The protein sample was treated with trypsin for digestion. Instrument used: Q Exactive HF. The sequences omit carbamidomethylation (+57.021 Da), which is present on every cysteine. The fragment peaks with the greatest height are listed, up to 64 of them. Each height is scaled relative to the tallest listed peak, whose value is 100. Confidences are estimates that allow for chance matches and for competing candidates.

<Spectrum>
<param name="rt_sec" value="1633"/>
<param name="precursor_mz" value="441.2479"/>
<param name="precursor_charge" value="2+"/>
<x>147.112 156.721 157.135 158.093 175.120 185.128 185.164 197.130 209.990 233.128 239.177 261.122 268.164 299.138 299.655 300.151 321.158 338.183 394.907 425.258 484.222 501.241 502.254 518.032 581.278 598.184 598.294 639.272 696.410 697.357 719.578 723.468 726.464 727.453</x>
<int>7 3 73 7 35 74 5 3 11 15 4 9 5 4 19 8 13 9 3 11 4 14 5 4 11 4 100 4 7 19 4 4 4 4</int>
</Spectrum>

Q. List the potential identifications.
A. ALVPYYR, confident, 99%

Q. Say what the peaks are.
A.
| m/z | ion |
|---|---|
| 157.135 | a(2) |
| 158.093 | y(1)-NH3 |
| 175.120 | y(1) |
| 185.128 | b(2) |
| 197.130 | internal VP |
| 233.128 | internal PY-CO |
| 261.122 | internal PY |
| 299.655 | y(4)++ |
| 321.158 | y(2)-NH3 |
| 338.183 | y(2) |
| 484.222 | y(3)-NH3 |
| 501.241 | y(3) |
| 581.278 | y(4)-NH3 |
| 598.294 | y(4) |
| 697.357 | y(5) |

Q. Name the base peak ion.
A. The peak at m/z 598.294 is assigned to y(4), which represents the last 4 residues (PYYR), charge 1+.

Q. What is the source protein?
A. Parkin coregulated gene protein (PACRG, Q96M98), residues 185 to 191; the same sequence is also encoded elsewhere (other genes: 1).

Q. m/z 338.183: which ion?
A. m/z: 338.183 | Ion: y(2) | Description: the last 2 residues (YR), charge 1+